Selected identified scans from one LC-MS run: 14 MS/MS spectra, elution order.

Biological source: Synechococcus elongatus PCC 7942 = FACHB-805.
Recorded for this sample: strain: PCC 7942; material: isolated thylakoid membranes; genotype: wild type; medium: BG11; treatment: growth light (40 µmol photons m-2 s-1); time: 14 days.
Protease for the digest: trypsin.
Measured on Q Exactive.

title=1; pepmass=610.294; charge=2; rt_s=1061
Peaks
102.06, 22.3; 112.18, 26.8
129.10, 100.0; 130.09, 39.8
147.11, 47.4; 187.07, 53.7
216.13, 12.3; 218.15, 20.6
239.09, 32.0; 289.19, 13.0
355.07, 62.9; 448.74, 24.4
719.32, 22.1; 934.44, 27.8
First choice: EGVSKDDAEAAK
How sure: high, 99%
Next best: none
Assignments: 129.10 = y1-18; 187.07 = b2; 147.11 = y1; 130.09 = y1-17; 934.44 = y9; 102.06 = a1; 719.32 = y7; 218.15 = y2; 289.19 = y3; 216.13 = internal SK

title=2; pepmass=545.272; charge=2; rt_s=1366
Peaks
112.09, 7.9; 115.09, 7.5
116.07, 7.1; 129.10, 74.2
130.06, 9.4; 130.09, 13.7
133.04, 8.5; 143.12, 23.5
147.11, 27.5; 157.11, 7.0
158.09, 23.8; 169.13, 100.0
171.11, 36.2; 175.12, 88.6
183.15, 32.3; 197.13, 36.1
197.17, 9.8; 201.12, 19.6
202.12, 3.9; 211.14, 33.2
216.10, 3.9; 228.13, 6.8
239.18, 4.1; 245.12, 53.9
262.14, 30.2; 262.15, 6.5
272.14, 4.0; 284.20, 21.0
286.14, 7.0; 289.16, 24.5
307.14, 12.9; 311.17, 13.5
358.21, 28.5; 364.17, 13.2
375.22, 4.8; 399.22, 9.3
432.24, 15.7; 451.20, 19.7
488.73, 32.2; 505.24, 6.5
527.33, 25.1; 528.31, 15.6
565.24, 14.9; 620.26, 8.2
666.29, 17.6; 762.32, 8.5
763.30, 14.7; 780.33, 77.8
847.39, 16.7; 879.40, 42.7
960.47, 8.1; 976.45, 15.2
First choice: LPVNTNSGC[Carbamidomethyl]K
How sure: high, 99%
Next best: none
Assignments: 780.33 = y7; 129.10 = y1-18; 879.40 = y8; 211.14 = b2; 183.15 = a2; 488.73 = y9^2; 147.11 = y1; 451.20 = y4; 666.29 = y6; 976.45 = y9; 565.24 = y5; 763.30 = y7-17; 130.09 = y1-17; 311.17 = internal PVN; 364.17 = y3; 307.14 = y2; 133.04 = imm C(cam); 762.32 = y7-18
Likely interfering peptide: KINIDTDNR, 2+, precursor 544.79. Ions: 175.12 = y1; 289.16 = y2; 505.24 = y4; 620.26 = y5; 847.39 = y7; 960.47 = y8

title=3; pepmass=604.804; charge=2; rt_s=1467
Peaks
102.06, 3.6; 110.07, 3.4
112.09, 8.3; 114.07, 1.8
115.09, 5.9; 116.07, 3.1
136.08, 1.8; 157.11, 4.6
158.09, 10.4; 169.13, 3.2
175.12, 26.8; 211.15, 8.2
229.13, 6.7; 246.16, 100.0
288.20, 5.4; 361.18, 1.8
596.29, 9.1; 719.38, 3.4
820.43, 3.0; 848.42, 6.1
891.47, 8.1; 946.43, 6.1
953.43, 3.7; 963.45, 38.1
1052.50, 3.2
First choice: RVNYSVEDAR
How sure: high, 99%
Next best: none
Assignments: 246.16 = y2; 963.45 = b8; 175.12 = y1; 158.09 = y1-17; 596.29 = precursor-17^2; 112.09 = imm R-17; 229.13 = y2-17; 946.43 = b8-17; 848.42 = b7; 157.11 = y1-18; 953.43 = y8; 102.06 = imm E; 719.38 = b6; 1052.50 = y9; 820.43 = a7; 136.08 = imm Y; 361.18 = y3

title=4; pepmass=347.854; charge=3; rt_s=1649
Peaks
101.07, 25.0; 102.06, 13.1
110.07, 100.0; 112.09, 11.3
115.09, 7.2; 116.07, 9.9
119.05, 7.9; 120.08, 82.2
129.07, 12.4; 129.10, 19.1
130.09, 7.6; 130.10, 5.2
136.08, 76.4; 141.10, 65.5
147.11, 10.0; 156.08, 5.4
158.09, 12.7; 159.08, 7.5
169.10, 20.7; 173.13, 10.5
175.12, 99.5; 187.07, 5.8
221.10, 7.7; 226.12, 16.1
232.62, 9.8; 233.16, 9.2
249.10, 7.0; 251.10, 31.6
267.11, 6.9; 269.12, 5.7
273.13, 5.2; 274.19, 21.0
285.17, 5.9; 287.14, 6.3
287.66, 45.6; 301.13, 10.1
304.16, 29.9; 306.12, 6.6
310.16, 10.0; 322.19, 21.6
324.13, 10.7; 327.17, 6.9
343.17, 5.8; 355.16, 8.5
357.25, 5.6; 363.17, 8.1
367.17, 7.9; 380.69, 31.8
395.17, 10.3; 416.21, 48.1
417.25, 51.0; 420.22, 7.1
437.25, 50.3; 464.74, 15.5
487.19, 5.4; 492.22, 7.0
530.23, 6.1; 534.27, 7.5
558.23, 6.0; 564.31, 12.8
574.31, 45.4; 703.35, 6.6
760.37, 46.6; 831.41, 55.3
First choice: IPAGEHYVR
How sure: high, 99%
Next best: none
Assignments: 110.07 = imm H; 175.12 = y1; 136.08 = imm Y; 141.10 = internal PA-28; 831.41 = y7; 437.25 = y3; 416.21 = y7^2; 760.37 = y6; 287.66 = y4^2; 574.31 = y4; 380.69 = y6^2; 101.07 = internal AG-28; 274.19 = y2; 169.10 = internal PA; 226.12 = internal PAG; 464.74 = y8^2; 102.06 = imm E; 158.09 = y1-17; 129.07 = internal AG; 112.09 = imm R-17; 324.13 = internal GEH; 395.17 = internal AGEH; 301.13 = internal HY; 310.16 = y8^3; 355.16 = internal PAGE; 159.08 = internal GE-28; 420.22 = y3-17; 249.10 = internal EH-18; 492.22 = internal PAGEH; 267.11 = internal EH; 306.12 = internal GEH-18; 703.35 = y5; 187.07 = internal GE; 343.17 = y5-18^2; 487.19 = internal GEHY; 273.13 = internal HY-28

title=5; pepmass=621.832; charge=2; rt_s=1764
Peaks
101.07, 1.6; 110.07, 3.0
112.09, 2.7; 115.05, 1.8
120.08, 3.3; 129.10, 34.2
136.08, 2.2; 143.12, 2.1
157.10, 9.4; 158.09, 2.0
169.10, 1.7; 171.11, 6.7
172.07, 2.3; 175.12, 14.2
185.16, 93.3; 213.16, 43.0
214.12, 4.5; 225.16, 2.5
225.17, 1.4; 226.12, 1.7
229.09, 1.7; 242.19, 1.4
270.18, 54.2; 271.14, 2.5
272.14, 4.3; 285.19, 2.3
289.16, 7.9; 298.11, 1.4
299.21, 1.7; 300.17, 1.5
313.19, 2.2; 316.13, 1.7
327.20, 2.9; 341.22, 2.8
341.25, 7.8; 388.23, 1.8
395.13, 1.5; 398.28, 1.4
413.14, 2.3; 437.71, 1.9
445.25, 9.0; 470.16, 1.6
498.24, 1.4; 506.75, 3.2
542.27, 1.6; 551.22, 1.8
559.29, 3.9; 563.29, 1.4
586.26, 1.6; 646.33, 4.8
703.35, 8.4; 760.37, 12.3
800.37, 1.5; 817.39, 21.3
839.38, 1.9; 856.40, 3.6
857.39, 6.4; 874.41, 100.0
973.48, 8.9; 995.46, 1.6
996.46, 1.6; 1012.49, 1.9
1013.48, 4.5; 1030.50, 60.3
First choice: VIGVGGGGSNGVNR
How sure: high, 99%
Next best: none
Assignments: 874.41 = y10; 185.16 = a2; 1030.50 = y12; 270.18 = b3; 213.16 = b2; 129.10 = internal GV-28; 817.39 = y9; 175.12 = y1; 760.37 = y8; 157.10 = internal GV; 445.25 = y4; 973.48 = y11; 703.35 = y7; 289.16 = y2; 171.11 = internal IG; 857.39 = y10-17; 646.33 = y6; 1013.48 = y12-17; 214.12 = internal VN; 272.14 = y2-17; 559.29 = y5; 856.40 = y10-18; 506.75 = y12-18^2; 327.20 = internal IGVG; 112.09 = imm R-17; 271.14 = internal NGV; 172.07 = internal NG; 143.12 = internal IG-28; 158.09 = y1-17; 1012.49 = y12-18; 437.71 = y10^2; 388.23 = y3; 115.05 = internal GG; 316.13 = internal GGSN; 229.09 = internal GGGG; 542.27 = y5-17; 800.37 = y9-17; 242.19 = a3; 563.29 = y13-18^2

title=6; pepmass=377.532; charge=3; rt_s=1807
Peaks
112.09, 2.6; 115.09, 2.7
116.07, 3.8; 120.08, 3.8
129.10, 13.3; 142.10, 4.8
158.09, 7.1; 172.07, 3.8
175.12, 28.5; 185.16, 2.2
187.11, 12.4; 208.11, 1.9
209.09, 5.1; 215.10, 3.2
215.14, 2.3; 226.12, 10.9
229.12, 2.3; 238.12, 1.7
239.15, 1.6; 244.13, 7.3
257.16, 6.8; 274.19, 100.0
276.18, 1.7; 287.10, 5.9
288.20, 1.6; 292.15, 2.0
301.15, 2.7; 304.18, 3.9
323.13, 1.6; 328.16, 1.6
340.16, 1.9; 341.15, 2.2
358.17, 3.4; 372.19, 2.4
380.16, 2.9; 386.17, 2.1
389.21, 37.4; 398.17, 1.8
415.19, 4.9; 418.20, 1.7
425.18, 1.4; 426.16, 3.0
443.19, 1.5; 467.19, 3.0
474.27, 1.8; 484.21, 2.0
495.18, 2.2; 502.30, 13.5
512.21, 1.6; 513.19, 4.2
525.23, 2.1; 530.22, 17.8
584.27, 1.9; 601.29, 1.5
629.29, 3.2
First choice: DKNGDVLDVR
How sure: high, 98%
Next best: none
Assignments: 274.19 = y2; 389.21 = y3; 175.12 = y1; 530.22 = b5; 502.30 = y4; 187.11 = internal DV-28; 226.12 = b2-18; 244.13 = b2; 158.09 = y1-17; 257.16 = y2-17; 287.10 = internal NGD; 415.19 = b4; 513.19 = b5-17; 172.07 = internal NG; 358.17 = b3; 215.10 = internal DV; 629.29 = b6; 112.09 = imm R-17; 372.19 = y3-17; 229.12 = internal LD; 341.15 = b3-17; 386.17 = internal NGDV; 340.16 = b3-18; 398.17 = b4-17; 512.21 = b5-18; 601.29 = a6

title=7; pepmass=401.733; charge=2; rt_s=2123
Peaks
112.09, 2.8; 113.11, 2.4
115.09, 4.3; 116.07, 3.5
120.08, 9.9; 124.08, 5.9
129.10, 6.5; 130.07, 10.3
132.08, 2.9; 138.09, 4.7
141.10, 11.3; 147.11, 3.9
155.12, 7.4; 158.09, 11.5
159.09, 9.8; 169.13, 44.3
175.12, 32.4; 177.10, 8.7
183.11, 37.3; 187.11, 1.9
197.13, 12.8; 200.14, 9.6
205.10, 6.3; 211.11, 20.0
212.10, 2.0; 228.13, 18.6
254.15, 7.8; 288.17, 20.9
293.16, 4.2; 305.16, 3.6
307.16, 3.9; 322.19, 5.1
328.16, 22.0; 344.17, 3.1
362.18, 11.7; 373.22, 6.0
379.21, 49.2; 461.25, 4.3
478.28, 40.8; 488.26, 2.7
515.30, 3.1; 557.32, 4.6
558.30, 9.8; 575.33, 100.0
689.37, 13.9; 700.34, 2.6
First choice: INPVGFR
How sure: high, 99%
Next best: none
Assignments: 575.33 = y5; 379.21 = y3; 169.13 = internal PV-28; 478.28 = y4; 175.12 = y1; 288.17 = y5^2; 211.11 = b2-17; 228.13 = b2; 689.37 = y6; 197.13 = internal PV; 362.18 = y3-17; 158.09 = y1-17; 120.08 = imm F; 558.30 = y5-17; 200.14 = a2; 177.10 = internal GF-28; 254.15 = internal PVG; 205.10 = internal GF; 322.19 = y2; 461.25 = y4-17; 305.16 = y2-17; 112.09 = imm R-17; 212.10 = internal NP

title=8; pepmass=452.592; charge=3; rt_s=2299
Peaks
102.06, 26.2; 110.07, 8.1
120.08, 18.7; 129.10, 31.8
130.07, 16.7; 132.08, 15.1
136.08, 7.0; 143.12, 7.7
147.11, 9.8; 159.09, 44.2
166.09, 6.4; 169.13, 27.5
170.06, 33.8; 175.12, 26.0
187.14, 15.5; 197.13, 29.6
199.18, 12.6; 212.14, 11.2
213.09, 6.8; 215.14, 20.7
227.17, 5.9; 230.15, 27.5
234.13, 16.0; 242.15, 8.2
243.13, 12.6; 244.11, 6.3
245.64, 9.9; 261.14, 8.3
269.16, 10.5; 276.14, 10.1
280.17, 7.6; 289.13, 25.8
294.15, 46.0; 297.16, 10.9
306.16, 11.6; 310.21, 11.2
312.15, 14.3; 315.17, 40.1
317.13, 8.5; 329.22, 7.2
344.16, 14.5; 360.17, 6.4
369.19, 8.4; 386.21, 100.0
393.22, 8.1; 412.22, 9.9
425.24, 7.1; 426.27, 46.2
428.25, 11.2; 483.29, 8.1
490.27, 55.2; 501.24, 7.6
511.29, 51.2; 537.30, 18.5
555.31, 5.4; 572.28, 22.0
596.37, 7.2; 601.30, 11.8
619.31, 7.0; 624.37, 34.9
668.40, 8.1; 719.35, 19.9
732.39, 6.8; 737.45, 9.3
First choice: KADPVLLEPVM[Oxidation]K
How sure: high, 99%
Next best: none
Assignments: 490.27 = y4; 511.29 = b5; 426.27 = y4-64; 294.15 = y2; 315.17 = b3; 624.37 = b6; 129.10 = y1-18; 230.15 = y2-64; 102.06 = imm E; 344.16 = internal PVM[Oxidation]; 312.15 = internal DPV; 601.30 = y5-18; 310.21 = internal PVL; 297.16 = b3-18; 276.14 = y2-18; 412.22 = b4; 245.64 = y4^2; 147.11 = y1; 737.45 = b7; 483.29 = a5; 668.40 = y6-64; 393.22 = y3; 329.22 = y3-64; 596.37 = a6; 425.24 = b8-17^2; 619.31 = y5; 732.39 = y6; 555.31 = y5-64
Likely interfering peptide: WFADPNR, 2+, precursor 453.22. Ions: 175.12 = y1; 386.21 = y3; 501.24 = y4; 572.28 = y5; 719.35 = y6

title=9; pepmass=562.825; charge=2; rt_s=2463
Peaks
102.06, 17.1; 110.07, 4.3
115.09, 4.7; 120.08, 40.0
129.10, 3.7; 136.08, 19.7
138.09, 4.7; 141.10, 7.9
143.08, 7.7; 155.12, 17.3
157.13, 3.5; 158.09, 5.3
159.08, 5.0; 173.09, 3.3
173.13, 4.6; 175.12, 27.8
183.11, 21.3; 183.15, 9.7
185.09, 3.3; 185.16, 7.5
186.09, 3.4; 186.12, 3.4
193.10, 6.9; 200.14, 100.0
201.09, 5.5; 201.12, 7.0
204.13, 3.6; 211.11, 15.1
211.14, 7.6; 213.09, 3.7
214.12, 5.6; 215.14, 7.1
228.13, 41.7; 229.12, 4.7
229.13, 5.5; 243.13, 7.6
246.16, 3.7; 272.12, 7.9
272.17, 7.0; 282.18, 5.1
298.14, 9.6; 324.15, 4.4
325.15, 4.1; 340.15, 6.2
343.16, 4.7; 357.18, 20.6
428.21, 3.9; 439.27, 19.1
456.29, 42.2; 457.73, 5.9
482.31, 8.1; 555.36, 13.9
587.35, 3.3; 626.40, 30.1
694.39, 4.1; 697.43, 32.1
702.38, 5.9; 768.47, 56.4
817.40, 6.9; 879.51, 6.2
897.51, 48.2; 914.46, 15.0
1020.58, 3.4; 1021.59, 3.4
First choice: NLEAAAVPIAR
How sure: high, 99%
Next best: none
Assignments: 200.14 = a2; 768.47 = y8; 897.51 = y9; 456.29 = y4; 228.13 = b2; 697.43 = y7; 626.40 = y6; 175.12 = y1; 357.18 = b3; 439.27 = y4-17; 102.06 = imm E; 211.11 = b2-17; 555.36 = y5; 183.15 = internal PI-28; 272.12 = internal EAA; 143.08 = internal AA; 211.14 = internal PI; 243.13 = internal LE; 215.14 = internal LE-28; 340.15 = b3-17; 214.12 = internal AAA; 201.09 = internal EA; 229.13 = y2-17; 158.09 = y1-17; 282.18 = internal PIA; 343.16 = internal EAAA; 115.09 = internal AA-28; 428.21 = b4; 246.16 = y2; 173.09 = internal EA-28

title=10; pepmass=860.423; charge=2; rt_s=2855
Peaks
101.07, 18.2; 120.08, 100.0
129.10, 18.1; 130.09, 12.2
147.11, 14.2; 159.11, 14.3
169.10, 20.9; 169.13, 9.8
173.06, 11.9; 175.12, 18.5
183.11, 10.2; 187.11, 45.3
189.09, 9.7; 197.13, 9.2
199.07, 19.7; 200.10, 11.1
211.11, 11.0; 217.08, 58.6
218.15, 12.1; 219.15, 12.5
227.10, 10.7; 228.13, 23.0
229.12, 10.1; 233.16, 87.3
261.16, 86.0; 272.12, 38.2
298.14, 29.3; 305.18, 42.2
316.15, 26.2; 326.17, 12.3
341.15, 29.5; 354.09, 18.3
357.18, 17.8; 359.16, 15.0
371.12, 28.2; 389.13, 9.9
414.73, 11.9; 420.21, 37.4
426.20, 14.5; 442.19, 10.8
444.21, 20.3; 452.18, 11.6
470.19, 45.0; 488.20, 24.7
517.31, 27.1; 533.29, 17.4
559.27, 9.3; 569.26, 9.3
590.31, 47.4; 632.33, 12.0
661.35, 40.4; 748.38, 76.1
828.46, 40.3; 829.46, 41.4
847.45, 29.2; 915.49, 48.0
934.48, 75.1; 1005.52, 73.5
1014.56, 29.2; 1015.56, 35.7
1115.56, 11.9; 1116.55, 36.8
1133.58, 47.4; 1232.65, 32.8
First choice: GDVSEVQASVSAGLDSAK
How sure: high, 99%
Next best: none
Assignments: 748.38 = y8; 934.48 = y10; 1005.52 = y11; 217.08 = internal SE; 1133.58 = y12; 590.31 = y6; 187.11 = internal VS; 470.19 = b5-18; 305.18 = y3; 661.35 = y7; 272.12 = b3; 420.21 = y4; 1116.55 = y12-17; 1232.65 = y13; 341.15 = b4-18; 298.14 = internal VSE-18; 847.45 = y9; 316.15 = internal VSE; 488.20 = b5; 228.13 = internal VQ; 169.10 = internal VS-18; 444.21 = internal SEVQ; 199.07 = internal SE-18; 101.07 = imm Q; 129.10 = y1-18; 357.18 = internal EVQ; 533.29 = y5; 359.16 = b4; 159.11 = internal VS-28; 147.11 = y1; 130.09 = y1-17; 218.15 = y2; 173.06 = b2; 1115.56 = y12-18; 200.10 = internal QA; 211.11 = internal EV-18; 229.12 = internal EV; 189.09 = internal SE-28; 569.26 = b6-18

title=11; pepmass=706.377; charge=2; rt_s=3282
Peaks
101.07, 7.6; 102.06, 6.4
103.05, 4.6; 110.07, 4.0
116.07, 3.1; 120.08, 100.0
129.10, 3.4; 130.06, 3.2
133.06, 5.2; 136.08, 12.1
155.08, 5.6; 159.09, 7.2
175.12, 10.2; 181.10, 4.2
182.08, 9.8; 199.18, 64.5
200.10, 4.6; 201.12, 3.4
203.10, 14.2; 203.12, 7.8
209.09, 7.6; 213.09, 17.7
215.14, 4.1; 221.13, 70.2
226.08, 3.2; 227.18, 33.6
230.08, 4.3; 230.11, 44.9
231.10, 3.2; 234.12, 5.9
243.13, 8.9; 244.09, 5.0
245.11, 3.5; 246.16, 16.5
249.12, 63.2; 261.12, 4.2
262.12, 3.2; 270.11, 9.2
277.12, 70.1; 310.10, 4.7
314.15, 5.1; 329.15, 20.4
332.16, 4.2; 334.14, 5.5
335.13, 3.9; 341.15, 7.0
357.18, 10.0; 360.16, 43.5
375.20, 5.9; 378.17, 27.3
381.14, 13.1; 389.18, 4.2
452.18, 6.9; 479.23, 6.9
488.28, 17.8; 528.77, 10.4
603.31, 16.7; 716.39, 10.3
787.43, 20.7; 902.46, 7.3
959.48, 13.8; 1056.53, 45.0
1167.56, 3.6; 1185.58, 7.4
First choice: LIEPGDALDLEAR
How sure: high, 99%
Next best: none
Assignments: 199.18 = a2; 1056.53 = y10; 227.18 = b2; 787.43 = y7; 488.28 = y4; 603.31 = y5; 246.16 = y2; 959.48 = y9; 528.77 = y10^2; 716.39 = y6; 175.12 = y1; 357.18 = internal GDAL; 270.11 = internal PGD; 1185.58 = y11; 902.46 = y8; 341.15 = internal PGDA; 102.06 = imm E; 375.20 = y3; 244.09 = internal GDA; 1167.56 = y11-18

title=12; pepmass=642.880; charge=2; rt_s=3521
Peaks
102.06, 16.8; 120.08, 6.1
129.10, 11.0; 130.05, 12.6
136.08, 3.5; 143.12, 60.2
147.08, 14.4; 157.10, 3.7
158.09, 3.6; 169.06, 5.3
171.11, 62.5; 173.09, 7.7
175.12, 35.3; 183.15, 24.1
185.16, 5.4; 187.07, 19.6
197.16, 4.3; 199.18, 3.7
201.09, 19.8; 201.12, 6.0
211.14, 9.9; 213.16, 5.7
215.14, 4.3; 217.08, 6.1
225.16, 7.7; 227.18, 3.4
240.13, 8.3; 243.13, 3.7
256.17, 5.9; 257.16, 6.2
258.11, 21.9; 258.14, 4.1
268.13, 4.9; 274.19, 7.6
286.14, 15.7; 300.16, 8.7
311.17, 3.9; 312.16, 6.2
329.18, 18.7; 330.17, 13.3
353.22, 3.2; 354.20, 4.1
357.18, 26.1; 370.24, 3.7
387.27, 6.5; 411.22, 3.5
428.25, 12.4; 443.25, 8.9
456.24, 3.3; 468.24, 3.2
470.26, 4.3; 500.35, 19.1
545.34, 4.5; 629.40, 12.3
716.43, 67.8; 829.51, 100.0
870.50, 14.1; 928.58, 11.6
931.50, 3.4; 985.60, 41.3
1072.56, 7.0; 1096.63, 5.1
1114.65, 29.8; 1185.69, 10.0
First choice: VAEGVISELIVR
How sure: high, 99%
Next best: none
Assignments: 829.51 = y7; 716.43 = y6; 171.11 = b2; 143.12 = a2; 985.60 = y9; 175.12 = y1; 1114.65 = y10; 357.18 = b4; 258.11 = internal AEG; 201.09 = internal AE; 187.07 = internal EG; 500.35 = y4; 329.18 = a4; 102.06 = imm E; 286.14 = internal EGV; 330.17 = internal ISE; 428.25 = a5; 629.40 = y5; 928.58 = y8; 129.10 = internal GV-28; 1185.69 = y11; 443.25 = internal ISEL; 300.16 = b3; 173.09 = internal AE-28; 274.19 = y2; 387.27 = y3; 257.16 = y2-17; 312.16 = internal ISE-18; 217.08 = internal SE; 201.12 = internal IS; 213.16 = internal VI; 185.16 = internal VI-28; 169.06 = internal EG-18; 1096.63 = y10-18; 268.13 = internal EGV-18; 215.14 = internal EL-28; 243.13 = internal EL; 370.24 = y3-17; 199.18 = internal LI-28; 157.10 = internal GV; 158.09 = y1-17; 227.18 = internal LI; 456.24 = b5

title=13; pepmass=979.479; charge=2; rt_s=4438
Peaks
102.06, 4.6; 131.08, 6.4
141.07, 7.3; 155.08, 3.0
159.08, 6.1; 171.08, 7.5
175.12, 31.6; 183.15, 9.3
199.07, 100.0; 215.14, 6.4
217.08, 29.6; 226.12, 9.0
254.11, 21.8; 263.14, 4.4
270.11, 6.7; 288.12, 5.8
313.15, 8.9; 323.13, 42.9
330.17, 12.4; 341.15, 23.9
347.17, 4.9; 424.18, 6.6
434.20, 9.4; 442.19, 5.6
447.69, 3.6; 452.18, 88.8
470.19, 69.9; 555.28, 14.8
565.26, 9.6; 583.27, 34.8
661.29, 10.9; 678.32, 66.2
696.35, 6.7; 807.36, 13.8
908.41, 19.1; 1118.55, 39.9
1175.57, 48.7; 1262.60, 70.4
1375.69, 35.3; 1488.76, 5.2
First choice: [Gln->pyro-Glu]-QAASEILSGPITEPFSGDR
How sure: high, 99%
Next best: none
Assignments: 199.07 = internal SE-18; 452.18 = b5-18; 1262.60 = y12; 470.19 = b5; 678.32 = y6; 1175.57 = y11; 323.13 = b4-18; 1118.55 = y10; 1375.69 = y13; 583.27 = b6; 175.12 = y1; 217.08 = internal SE; 341.15 = b4; 254.11 = b3; 908.41 = y8; 555.28 = a6; 807.36 = y7; 330.17 = internal SEI; 661.29 = y6-17; 565.26 = b6-18; 434.20 = y4; 226.12 = a3; 313.15 = a4; 141.07 = internal AS-18; 696.35 = b7; 270.11 = internal ASE-18; 215.14 = internal IT; 131.08 = internal AS-28; 159.08 = internal AS; 288.12 = internal ASE; 442.19 = a5; 1488.76 = y14; 347.17 = y3; 102.06 = imm E; 155.08 = a2

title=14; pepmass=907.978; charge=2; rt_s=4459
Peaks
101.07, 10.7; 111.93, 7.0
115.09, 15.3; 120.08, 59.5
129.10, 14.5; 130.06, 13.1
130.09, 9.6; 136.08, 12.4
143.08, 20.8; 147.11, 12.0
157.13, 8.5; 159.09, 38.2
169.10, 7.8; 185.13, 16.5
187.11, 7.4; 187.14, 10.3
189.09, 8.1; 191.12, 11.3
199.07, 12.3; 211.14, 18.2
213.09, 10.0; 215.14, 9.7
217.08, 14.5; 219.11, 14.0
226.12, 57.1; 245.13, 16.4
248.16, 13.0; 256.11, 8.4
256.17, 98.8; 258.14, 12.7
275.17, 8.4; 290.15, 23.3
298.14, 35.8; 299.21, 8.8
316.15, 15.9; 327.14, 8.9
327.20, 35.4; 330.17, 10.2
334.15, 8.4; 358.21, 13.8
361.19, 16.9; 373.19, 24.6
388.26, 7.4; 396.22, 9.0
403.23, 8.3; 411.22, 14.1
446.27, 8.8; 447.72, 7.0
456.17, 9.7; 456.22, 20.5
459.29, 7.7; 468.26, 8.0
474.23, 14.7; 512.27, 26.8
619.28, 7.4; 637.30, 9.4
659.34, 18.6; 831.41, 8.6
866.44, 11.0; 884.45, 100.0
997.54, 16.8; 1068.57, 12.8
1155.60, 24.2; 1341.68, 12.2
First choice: AALAFWSALPQFTYTK
How sure: high, 99%
Next best: none
Assignments: 884.45 = y7; 256.17 = b3; 120.08 = imm F; 226.12 = internal PQ; 159.09 = imm W; 327.20 = b4; 512.27 = y4; 373.19 = internal PQF; 1155.60 = y10; 143.08 = b2; 659.34 = y5; 211.14 = internal LP; 997.54 = y8; 185.13 = internal AL; 115.09 = a2; 474.23 = internal PQFT; 129.10 = y1-18; 411.22 = y3; 219.11 = internal AF; 248.16 = y2; 1068.57 = y9; 136.08 = imm Y; 1341.68 = y11; 147.11 = y1; 191.12 = internal AF-28; 866.44 = y7-18; 101.07 = imm Q; 130.09 = y1-17; 637.30 = internal PQFTY; 299.21 = a4; 157.13 = internal AL-28; 334.15 = internal FW; 403.23 = internal ALAF